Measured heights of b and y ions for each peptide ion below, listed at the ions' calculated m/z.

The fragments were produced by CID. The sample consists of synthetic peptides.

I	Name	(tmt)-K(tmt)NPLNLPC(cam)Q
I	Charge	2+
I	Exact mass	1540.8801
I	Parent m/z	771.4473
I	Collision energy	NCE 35
(307.107;70) y2
(404.160;490) y3
(456.308;90) b4(2+)
(513.329;779) b5(2+)
(517.244;130) y4
(569.871;769) b6(2+)
(587.428;130) b1
(618.397;50) b7(2+)
(631.287;20) y5
(698.413;460) b8(2+)
(701.471;280) b2
(744.371;40) y6
(798.524;10) b3
(841.424;80) y7
(911.608;170) b4
(955.467;30) y8
(1025.651;400) b5
(1138.735;999) b6
(1395.818;10) b8
$$$$

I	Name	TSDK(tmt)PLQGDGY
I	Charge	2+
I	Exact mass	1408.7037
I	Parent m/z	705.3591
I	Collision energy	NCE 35
(239.103;50) y2
(304.114;10) b3
(354.130;20) y3
(411.151;80) y4
(436.258;20) b6(2+)
(500.287;180) b7(2+)
(528.798;120) b8(2+)
(539.210;210) y5
(553.806;260) y8(2+)
(586.311;579) b9(2+)
(611.319;70) y9(2+)
(614.822;709) b10(2+)
(652.294;80) y6
(654.835;20) y10(2+)
(661.372;999) b4
(749.346;769) y7
(758.425;20) b5
(871.509;370) b6
(999.567;490) b7
(1056.589;40) b8
(1106.604;30) y8
(1221.631;10) y9
$$$$

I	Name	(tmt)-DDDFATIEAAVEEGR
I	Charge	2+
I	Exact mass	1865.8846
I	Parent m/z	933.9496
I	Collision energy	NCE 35
(345.197;120) b1
(361.183;110) y3
(430.709;160) y8(2+)
(460.224;370) b2
(487.251;10) y9(2+)
(490.226;40) y4
(575.251;889) b3
(589.294;90) y5
(646.828;30) y12(2+)
(660.331;250) y6
(704.341;40) y13(2+)
(722.319;240) b4
(731.368;380) y7
(761.855;40) y14(2+)
(793.357;240) b5
(860.411;280) y8
(894.404;350) b6
(973.495;120) y9
(1007.488;170) b7
(1074.543;250) y10
(1136.531;350) b8
(1145.580;250) y11
(1207.568;160) b9
(1278.605;190) b10
(1292.648;999) y12
(1377.674;90) b11
(1407.675;360) y13
(1506.716;150) b12
(1522.702;160) y14
(1635.759;80) b13
(1692.780;150) b14
$$$$

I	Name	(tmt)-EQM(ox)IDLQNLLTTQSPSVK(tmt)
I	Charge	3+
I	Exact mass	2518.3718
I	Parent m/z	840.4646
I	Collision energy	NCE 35
(359.213;52) b1
(376.276;362) y1
(437.763;17) y6(2+)
(475.344;69) y2
(488.287;17) y7(2+)
(538.811;17) y8(2+)
(562.376;52) y3
(595.353;69) y9(2+)
(634.307;52) b3
(651.895;69) y10(2+)
(659.429;999) y4
(708.917;34) y11(2+)
(746.461;706) y5
(747.391;293) b4
(829.488;17) y13(2+)
(862.418;52) b5
(874.520;155) y6
(887.001;52) y14(2+)
(943.543;52) y15(2+)
(975.567;121) y7
(1017.061;17) y16(2+)
(1076.615;69) y8
(1103.560;69) b7
(1189.699;34) y9
(1217.603;34) b8
(1330.687;52) b9
(1443.771;69) b10
(1544.885;34) y12
$$$$

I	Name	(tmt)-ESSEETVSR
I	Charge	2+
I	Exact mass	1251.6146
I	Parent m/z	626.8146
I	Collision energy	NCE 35
(231.637;20) y4(2+)
(262.151;60) y2
(359.213;370) b1
(360.680;100) y6(2+)
(361.219;50) y3
(446.245;220) b2
(447.712;60) y8(2+)
(462.267;899) y4
(533.277;170) b3
(591.310;629) y5
(662.319;749) b4
(720.352;90) y6
(791.362;999) b5
(807.384;160) y7
(892.410;539) b6
(894.416;679) y8
(991.478;440) b7
(1078.510;360) b8
$$$$